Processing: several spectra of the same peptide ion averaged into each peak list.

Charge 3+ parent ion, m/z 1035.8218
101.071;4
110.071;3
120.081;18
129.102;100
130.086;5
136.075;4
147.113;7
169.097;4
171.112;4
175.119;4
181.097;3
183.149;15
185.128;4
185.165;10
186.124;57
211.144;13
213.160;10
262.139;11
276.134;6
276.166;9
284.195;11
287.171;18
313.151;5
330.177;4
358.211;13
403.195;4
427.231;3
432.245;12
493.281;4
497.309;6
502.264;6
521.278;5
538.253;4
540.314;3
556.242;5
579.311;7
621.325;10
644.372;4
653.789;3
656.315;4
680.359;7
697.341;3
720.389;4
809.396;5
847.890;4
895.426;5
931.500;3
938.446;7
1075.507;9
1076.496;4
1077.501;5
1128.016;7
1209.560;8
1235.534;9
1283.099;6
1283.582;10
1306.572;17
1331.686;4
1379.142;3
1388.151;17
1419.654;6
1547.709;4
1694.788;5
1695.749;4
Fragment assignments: {"y1": 147.113, "y2": 262.139, "y4": 432.245, "y5": 579.311, "y6": 680.359, "y7": 809.396, "y8": 938.446, "y9": 1075.507, "y9++": 538.253, "y10": 1235.534, "y11": 1306.572, "y11++": 653.789, "y12": 1419.654, "y13": 1547.709, "y14": 1694.788, "y14++": 847.890, "y19++": 1077.501, "y20++": 1128.016, "y21++": 1209.560, "y22++": 1283.099, "y24++": 1388.151, "y1-H2O": 129.102, "y1-NH3": 130.086, "y24-H2O++": 1379.142, "b3-H2O": 313.151, "b13-H2O++": 697.341, "internal PIF": 358.211, "internal PIFY": 521.278, "Q immonium": 101.071, "H immonium": 110.071, "F immonium": 120.081, "Y immonium": 136.075, "y9 13C": 1076.496, "y22++ 13C": 1283.582}
Putative IDs:
* TGK[+43.9898]PIFYTSADSVFQIAC[+57.0215]HEETFGLDK 99%
PTMs: carboxylation on K3 and carbamidomethylation on C18
Monoisotopic mass: 3104.4437 Da
Explained intensity: 58%
Bond coverage: 18 of 26
Taxon: Escherichia coli
Order not fixed by the main ion series: T1-K3, P4-I5, S9-V13, G24-L25

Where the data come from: The biological source of the sample is Escherichia coli. Method used for fragmentation: HCD.